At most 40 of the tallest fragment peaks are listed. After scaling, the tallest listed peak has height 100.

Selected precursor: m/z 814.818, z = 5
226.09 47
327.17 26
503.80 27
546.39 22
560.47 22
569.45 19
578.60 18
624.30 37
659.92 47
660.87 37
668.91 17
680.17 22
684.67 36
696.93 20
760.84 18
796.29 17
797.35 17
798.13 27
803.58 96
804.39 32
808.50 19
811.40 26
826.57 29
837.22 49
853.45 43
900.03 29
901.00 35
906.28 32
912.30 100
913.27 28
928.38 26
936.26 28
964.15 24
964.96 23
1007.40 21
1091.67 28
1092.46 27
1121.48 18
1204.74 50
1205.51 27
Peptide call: QPPQHPQGPGIQAPQTPQQQQFMQHSRPLAEVLGTGR
Probability: 90%
Modified residues: none
Calculated mass: 4069.0453 Da
Bond coverage: 10 of 36
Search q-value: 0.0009
Protein's organism: Drosophila melanogaster
Observed mass: 4069.054 Da
Order not fixed by the main ion series: Q1-P2, P3-I11, Q12-A13, P14-Q15, P17-Q20, H25-R37
Explained peaks:
226.09 47 b2
327.17 26 unassigned
503.80 27 unassigned
546.39 22 unassigned
560.47 22 unassigned
569.45 19 b11 2+
578.60 18 unassigned
624.30 37 unassigned
659.92 47 unassigned
660.87 37 unassigned
668.91 17 b13 2+
680.17 22 unassigned
684.67 36 unassigned
696.93 20 y13 2+
760.84 18 y14 2+
796.29 17 b7-NH3
797.35 17 unassigned
798.13 27 unassigned
803.58 96 y21 3+
804.39 32 unassigned
808.50 19 unassigned
811.40 26 precursor-H2O 5+
826.57 29 y15 2+
837.22 49 y22 3+
853.45 43 b8-NH3
900.03 29 y16 2+
901.00 35 unassigned
906.28 32 unassigned
912.30 100 y24 3+
913.27 28 unassigned
928.38 26 unassigned
936.26 28 unassigned
964.15 24 y17 2+
964.96 23 unassigned
1007.40 21 b10-NH3
1091.67 28 unassigned
1092.46 27 unassigned
1121.48 18 unassigned
1204.74 50 y21 2+
1205.51 27 unassigned

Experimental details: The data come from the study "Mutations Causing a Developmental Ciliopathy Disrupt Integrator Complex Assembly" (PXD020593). The study's record names Drosophila melanogaster and Homo sapiens. Digestion of the proteins employed trypsin. Note that the instrument was Orbitrap Fusion. Fragment tolerance: 0.5 m/z.